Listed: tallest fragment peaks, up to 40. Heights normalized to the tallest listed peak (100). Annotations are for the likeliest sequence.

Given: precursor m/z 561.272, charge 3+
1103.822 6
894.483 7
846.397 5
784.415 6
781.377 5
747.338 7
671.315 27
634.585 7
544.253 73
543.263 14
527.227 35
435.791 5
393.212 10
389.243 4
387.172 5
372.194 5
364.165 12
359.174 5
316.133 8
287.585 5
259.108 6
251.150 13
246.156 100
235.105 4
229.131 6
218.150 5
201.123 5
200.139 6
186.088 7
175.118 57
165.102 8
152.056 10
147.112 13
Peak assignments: 147.112 y1, 251.150 b2, 364.165 y3, 527.227 y4, 671.315 b5
Proposed peptide: LHQYEISGNIYGC[Carbamidomethyl]K (90%)
Molecular formula: C74H112N20O23S; Theoretical neutral mass: 1680.7930 Da; Explained intensity: 20%; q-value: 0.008; Taxon: Caenorhabditis elegans; Neutral mass: 1680.794 Da; Order taken from the database: L1-H2, Q3-E5, I6-I10, G12-C13

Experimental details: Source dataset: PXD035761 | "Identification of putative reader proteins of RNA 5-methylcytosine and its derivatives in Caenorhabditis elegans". The sample comes from Caenorhabditis elegans. Experimental condition: material: whole worm lysate, RNA bait pulldown; time: gravid adult; medium: NGM plates with E. coli HB101. The peptides come from proteins digested with trypsin. MS instrument: Q Exactive. Peaks come from MaxQuant's processed lists, in which most multiply charged fragments are given as 1+.